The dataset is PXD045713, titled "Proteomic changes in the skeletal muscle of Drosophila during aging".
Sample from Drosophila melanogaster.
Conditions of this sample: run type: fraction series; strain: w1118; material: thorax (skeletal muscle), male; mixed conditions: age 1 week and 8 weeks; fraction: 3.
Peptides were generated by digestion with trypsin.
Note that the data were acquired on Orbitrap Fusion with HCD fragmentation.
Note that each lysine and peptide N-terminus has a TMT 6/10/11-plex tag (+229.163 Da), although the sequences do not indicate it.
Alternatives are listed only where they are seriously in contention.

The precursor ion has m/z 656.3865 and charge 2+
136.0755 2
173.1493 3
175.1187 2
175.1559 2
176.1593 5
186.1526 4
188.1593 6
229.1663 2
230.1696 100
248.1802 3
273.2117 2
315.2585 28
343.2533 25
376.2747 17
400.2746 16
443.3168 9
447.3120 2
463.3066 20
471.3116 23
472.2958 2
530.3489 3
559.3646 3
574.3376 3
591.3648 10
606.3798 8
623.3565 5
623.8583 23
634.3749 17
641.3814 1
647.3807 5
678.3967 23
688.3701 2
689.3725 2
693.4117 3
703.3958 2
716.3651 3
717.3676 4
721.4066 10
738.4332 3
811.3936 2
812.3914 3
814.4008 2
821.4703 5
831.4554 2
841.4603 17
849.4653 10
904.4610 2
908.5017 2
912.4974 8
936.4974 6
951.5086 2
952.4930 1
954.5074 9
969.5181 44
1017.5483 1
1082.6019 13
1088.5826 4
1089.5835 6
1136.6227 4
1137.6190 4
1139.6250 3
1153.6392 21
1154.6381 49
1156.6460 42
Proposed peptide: IGAYSQSK [secure, 99%]
Share of listed intensity explained: 63%; Backbone bonds with an ion: 7 of 7; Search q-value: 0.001; From protein: NADP-retinol dehydrogenase (Dmel\CG2065, Q7JYX2); Protein positions: 172-179; Taxon: Drosophila melanogaster; Measured neutral mass: 1310.758 Da
Fragment ions: imm(Y) (136.0755), tag ion (230.1696), a1 (315.2585), b1 (343.2533), y1 (376.2747), b2 (400.2746), a3 (443.3168), y2 (463.3066), b3 (471.3116), y3-NH3 (574.3376), y3 (591.3648), a4 (606.3798), b4 (634.3749), prec-H2O++ (647.3807), y4 (678.3967), a5 (693.4117), b5-H2O (703.3958), b5 (721.4066), a6 (821.4703), b6-H2O (831.4554), y5 (841.4603), b6 (849.4653), a7 (908.5017), y6 (912.4974), b7 (936.4974), y7-H2O (951.5086), y7-NH3 (952.4930), y7 (969.5181)